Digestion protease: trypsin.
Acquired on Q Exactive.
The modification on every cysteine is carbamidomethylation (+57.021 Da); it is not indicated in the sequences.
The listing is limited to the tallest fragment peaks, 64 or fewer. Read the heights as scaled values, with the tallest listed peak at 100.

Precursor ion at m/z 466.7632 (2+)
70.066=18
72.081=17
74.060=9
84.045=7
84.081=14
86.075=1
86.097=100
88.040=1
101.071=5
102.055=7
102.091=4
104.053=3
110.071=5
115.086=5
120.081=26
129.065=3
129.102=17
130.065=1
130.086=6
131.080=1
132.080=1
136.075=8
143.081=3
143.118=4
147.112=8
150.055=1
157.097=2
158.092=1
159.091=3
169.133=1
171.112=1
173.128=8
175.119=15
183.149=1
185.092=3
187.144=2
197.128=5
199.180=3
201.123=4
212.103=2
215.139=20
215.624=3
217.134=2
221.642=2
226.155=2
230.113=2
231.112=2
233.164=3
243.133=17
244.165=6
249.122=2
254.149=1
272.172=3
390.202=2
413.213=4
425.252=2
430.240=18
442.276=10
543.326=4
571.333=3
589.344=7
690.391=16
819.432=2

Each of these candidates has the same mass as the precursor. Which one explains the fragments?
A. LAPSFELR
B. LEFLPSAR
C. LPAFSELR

The answer is B. Matching the b and y ions to the spectrum gives 2 for A, 8 for B and 2 for C.

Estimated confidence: 99%
Ion assignments: immonium P (70.066), immonium E-H2O (84.045), immonium L/I (86.097), immonium E (102.055), immonium F (120.081), int. PS-CO (157.097), y1-NH3 (158.092), y1 (175.119), int. PS (185.092), a2 (215.139), y4²⁺ (215.624), b2 (243.133), b3 (390.202), y4-NH3 (413.213), y4 (430.240), y5 (543.326), y6 (690.391), y7 (819.432)